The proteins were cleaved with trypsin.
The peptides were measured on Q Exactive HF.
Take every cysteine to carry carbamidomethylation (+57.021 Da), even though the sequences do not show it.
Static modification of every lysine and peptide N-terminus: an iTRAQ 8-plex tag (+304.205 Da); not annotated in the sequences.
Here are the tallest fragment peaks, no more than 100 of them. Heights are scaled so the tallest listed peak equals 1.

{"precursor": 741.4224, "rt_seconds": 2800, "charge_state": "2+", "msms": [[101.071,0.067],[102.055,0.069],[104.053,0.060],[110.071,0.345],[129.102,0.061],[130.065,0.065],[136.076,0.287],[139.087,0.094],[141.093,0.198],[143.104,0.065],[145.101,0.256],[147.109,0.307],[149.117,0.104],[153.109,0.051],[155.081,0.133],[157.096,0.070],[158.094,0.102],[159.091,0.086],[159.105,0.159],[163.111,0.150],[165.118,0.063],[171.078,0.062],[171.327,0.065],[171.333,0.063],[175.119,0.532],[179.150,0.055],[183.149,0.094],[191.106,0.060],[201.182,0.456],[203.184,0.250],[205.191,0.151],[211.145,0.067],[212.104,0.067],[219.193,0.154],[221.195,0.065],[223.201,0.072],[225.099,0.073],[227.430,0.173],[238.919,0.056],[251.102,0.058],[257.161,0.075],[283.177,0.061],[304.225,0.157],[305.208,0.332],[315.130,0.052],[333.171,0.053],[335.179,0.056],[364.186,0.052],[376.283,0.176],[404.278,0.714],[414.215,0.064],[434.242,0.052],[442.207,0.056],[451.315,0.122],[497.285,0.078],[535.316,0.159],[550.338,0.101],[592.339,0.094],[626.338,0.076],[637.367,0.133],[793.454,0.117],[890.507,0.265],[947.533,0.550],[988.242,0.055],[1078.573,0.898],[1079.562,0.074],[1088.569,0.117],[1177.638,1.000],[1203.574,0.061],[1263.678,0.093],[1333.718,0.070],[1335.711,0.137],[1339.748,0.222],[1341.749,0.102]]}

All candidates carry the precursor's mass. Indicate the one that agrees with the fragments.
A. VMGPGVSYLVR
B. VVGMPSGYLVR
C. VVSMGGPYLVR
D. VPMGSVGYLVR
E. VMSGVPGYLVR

Selected: A, VMGPGVSYLVR. In terms of matched b and y ions, the counts are 10 for A, 4 for B, 4 for C, 5 for D and 6 for E.

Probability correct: 99%
Assignments: 104.053 is immonium M; 136.076 is immonium Y; 158.094 is y1-NH3; 175.119 is y1; 212.104 is internal-GPG; 257.161 is y2-NH3; 364.186 is internal-SYL; 376.283 is a1; 404.278 is b1; 535.316 is b2; 550.338 is y4; 592.339 is b3; 637.367 is y5; 793.454 is y7; 890.507 is y8; 947.533 is y9; 1078.573 is y10